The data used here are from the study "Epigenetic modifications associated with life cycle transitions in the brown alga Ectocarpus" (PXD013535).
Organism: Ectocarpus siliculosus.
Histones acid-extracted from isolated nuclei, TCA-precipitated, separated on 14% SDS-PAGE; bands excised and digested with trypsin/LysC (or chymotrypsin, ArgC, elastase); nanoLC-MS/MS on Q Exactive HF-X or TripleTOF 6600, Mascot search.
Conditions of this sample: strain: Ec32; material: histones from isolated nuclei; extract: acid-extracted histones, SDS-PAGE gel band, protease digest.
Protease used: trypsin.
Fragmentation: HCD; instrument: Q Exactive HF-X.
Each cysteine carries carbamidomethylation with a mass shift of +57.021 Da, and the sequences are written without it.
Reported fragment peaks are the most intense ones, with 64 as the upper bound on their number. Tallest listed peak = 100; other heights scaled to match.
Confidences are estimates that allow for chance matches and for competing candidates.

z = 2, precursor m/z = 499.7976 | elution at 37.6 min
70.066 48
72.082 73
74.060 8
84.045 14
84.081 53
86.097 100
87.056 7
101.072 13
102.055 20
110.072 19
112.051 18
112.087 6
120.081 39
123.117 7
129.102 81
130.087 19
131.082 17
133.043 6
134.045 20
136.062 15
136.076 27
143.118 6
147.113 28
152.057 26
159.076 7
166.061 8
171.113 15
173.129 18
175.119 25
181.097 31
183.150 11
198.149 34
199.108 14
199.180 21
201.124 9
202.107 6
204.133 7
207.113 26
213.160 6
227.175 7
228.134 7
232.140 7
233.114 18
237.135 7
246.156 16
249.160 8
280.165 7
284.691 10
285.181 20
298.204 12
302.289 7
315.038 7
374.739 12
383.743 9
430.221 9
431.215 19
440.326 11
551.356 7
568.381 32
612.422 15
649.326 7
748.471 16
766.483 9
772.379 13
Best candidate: KVIVQPTVD (strong, 95%)
Modifications: none; Monoisotopic mass: 997.5808 Da; Error: -0.1 ppm; Intensity explained: 39%; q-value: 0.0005; Protein: Adhesin domain-containing protein (Esi_0024_0144, D8LJ91); Protein positions: 170-178; Protein's organism: Ectocarpus siliculosus; Measured neutral mass: 997.581 Da; Order taken from the database: K1-V4, P6-T7
Marked peaks:
134.045,y1
233.114,y2
431.215,y4
440.326,b4
568.381,b5
284.691,b5++
766.483,b7
383.743,b7++
551.356,b5-NH3
748.471,b7-H2O
374.739,b7-H2O++
70.066,Imm-P
72.082,Imm-V
74.060,Imm-T
84.045,Imm-Q-NH3
84.081,Imm-K-NH3
86.097,Imm-L/I
101.072,Imm-Q